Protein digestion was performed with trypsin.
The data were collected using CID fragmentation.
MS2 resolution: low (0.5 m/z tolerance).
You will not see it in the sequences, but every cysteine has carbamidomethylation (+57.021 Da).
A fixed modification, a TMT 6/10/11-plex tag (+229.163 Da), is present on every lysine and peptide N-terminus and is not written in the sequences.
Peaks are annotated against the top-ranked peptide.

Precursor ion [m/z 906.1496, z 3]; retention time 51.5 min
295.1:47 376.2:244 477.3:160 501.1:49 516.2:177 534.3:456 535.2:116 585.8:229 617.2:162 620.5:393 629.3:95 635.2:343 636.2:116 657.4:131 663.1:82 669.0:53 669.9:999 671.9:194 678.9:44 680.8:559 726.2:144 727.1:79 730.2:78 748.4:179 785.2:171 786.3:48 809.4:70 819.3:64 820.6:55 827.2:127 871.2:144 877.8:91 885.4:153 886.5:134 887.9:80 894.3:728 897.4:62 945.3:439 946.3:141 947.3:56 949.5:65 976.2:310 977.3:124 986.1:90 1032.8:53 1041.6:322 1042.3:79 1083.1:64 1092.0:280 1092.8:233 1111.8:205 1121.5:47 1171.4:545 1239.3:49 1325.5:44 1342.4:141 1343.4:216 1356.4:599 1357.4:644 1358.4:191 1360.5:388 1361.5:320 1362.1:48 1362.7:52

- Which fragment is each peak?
  - y(1) +K, 376.2
- y(2) +T, 477.3
- y(3) +G, 534.3
- y(4) +T, 635.2
- y(5) +L, 748.4
- y(6) +A, 819.3
- y(12), 1360.5
- y(12)++, 680.8
- b(3) +AEA, 501.1
- b(5) +GV, 657.4
- b(7) +GA, 785.2
- b(8) +C, 945.3
- b(9) +P, 1042.3
- b(10)++ +Q, 585.8
- b(12) +SV, 1356.4
- b(12)++, 678.9
- b(18)++, 949.5
- b(20)++ +AL, 1041.6
- b(21)++ +T, 1092.0
- b(23)++ +GT, 1171.4
- y(3)-H2O, 516.2
- y(4)-H2O, 617.2
- y(12)-H2O++, 671.9
- b(11)-H2O, 1239.3
- b(12)-H2O++, 669.9
- b(21)-H2O++, 1083.1
- a(5) or b(11)++, 629.3
- y(3) isotope, 535.2
- y(4) isotope, 636.2
- b(7) isotope, 786.3
- b(8) isotope, 946.3
- y(12) isotope, 1361.5

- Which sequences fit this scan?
  1. AEAGVGACPQSVPASQGTALTGTK, 99%

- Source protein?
  Armadillo repeat containing, X-linked 4 (Armcx4, E9PWM3), residues 674 to 697.

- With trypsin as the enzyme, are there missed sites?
  None were missed.